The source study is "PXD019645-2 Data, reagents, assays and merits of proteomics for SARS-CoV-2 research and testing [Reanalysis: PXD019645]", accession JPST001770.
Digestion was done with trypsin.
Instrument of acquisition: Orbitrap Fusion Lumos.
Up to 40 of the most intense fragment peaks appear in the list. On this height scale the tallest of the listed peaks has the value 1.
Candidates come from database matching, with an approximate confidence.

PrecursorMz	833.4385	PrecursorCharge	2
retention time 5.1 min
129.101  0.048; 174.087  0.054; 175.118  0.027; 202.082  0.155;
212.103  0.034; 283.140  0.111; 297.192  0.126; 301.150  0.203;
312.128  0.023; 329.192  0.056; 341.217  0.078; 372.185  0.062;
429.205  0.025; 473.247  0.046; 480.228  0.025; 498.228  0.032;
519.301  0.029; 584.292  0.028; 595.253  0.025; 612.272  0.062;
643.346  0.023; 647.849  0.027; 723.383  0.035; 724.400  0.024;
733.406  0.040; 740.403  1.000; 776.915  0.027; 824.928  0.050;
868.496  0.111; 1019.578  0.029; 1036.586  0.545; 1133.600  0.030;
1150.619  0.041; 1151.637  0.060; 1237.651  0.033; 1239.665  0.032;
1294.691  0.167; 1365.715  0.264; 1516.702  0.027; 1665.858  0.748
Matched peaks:
175.118	y1
329.192	y3
473.247	y5
643.346	y7
740.403	y8
868.496	y9
1036.586	y11
1150.619	y12
1237.651	y13
1294.691	y14
647.849	y14++
1365.715	y15
202.082	b2
301.150	b3
372.185	b4
429.205	b5
723.383	y8-NH3
1019.578	y11-NH3
1133.600	y12-NH3
283.140	b3-H2O
498.228	b6-H2O
612.272	b7-H2O
174.087	a2
824.928	precursor-NH3++
1665.858	precursor
212.103	NP internal
297.192	PAK internal
What it could be:
  NSVAGSNPAKPGLGSPGR, probability 0.99
Calculated mass: 1664.8594 Da | Precursor mass error: +1.8 ppm | Cleavages seen: 12 of 17 | Order taken from the database: N1-S2, P8-A9, G12-L13, G14-S15, P16-G17